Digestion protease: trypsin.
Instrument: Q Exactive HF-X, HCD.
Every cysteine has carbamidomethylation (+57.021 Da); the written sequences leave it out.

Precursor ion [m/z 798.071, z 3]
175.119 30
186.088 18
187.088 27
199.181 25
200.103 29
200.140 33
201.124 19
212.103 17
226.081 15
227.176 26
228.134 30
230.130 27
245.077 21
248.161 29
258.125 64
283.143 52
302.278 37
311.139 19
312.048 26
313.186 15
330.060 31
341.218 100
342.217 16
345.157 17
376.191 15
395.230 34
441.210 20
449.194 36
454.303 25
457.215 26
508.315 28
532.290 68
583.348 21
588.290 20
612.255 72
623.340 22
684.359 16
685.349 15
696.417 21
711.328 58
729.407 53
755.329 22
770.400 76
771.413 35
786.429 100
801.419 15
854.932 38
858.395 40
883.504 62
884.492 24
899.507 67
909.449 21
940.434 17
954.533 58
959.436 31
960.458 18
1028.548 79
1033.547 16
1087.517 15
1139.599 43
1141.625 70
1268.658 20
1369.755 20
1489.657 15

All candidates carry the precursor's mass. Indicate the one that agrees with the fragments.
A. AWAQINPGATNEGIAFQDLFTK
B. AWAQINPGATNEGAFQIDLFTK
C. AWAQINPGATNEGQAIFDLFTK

The answer is C. Ion matches (b and y): 11 for A, 11 for B and 14 for C.

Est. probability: 0.99
Fragment matches: y2 +TK at 248.161; y3 +F at 395.230; y4 +L at 508.315; y5 +D at 623.340; y6 +F at 770.400; y7 +I at 883.504; y8 +A at 954.533; y10 +GQ at 1139.599; y11 +E at 1268.658; y16++ at 854.932; b2 +AW at 258.125; b4 +AQ at 457.215; b6 +IN at 684.359; b9 +PGA at 909.449; a2 at 230.130; internal AQI at 313.186; internal PGATN at 441.210
Further peaks fit a co-eluting peptide: IINILELGPSWALR/2 at m/z 797.97, with y1 at 175.119; b2 at 227.176; b3 at 341.218; b4 at 454.303; y6 at 729.407; y7 at 786.429; y8 at 899.507; y9 at 1028.548